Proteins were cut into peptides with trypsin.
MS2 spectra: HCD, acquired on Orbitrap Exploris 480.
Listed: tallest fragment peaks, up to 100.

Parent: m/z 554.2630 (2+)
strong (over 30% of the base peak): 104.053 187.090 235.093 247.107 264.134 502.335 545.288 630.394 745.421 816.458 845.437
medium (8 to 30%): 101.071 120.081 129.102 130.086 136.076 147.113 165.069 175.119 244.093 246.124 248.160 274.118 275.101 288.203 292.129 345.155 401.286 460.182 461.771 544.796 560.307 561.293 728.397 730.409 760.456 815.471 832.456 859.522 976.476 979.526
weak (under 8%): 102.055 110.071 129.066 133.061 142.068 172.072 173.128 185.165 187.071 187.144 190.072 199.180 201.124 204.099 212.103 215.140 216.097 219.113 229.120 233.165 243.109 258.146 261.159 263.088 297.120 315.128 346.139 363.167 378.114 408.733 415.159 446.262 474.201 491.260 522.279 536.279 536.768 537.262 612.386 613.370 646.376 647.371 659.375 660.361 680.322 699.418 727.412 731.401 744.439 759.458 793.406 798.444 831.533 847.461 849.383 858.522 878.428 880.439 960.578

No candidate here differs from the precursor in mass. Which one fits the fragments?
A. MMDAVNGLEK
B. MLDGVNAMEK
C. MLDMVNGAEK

A

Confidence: 99%
Peak labels:
104.053	imm(M)
845.437	y8
235.093	a2
129.102	y1-H2O
147.113	y1
976.476	y9
730.409	y7
560.307	y5
130.086	y1-NH3
659.375	y6
378.114	b3
263.088	b2
446.262	y4
102.055	imm(E)
258.146	y2-H2O